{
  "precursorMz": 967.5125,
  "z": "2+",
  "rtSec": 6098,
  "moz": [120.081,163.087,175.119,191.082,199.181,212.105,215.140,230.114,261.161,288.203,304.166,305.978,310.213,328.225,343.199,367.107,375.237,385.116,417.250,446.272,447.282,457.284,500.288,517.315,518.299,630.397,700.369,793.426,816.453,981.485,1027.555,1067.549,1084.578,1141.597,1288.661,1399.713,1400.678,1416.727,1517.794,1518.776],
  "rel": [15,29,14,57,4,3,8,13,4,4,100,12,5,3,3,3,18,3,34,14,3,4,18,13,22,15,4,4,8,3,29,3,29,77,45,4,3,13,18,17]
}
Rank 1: [+43.0058]-FLITQFGGPNGELAASLR (90%)
Modifications: carbamylation on the N-terminus; Elemental formula: C87H136N24O26; Calculated monoisotopic mass: 1933.0058 Da; Protein: Spore coat protein, manganese catalase (cotD, Q181Y5); Observed mass: 1933.010 Da; Order not fixed by the main ion series: P9-N10, G11-E12
Peak identities:
304.166  b2
1141.597  y12
191.082  b1
1288.661  y13
417.250  b3
163.087  a1
1027.555  y10
1084.578  y11
518.299  b4
375.237  y3
500.288  b4-H2O
630.397  y6
120.081  Imm-F
175.119  y1
446.272  y4
517.315  y5
230.114  TQ internal
1416.727  y14
816.453  y8
215.140  IT internal
310.213  LIT-H2O internal
288.203  y2
1399.713  b13-H2O
793.426  b6
1400.678  b13-NH3
1067.549  y11-NH3
343.199  ITQ internal
328.225  LIT internal
212.105  PN internal

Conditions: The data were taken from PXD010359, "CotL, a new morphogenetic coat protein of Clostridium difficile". The biological source of the sample is Clostridioides difficile 630. Recorded for this sample: strain: 630; material: spores; extract: total spore proteins, urea 8 M. The peptides result from digestion with trypsin. Note that the data were acquired on Q Exactive HF with HCD fragmentation.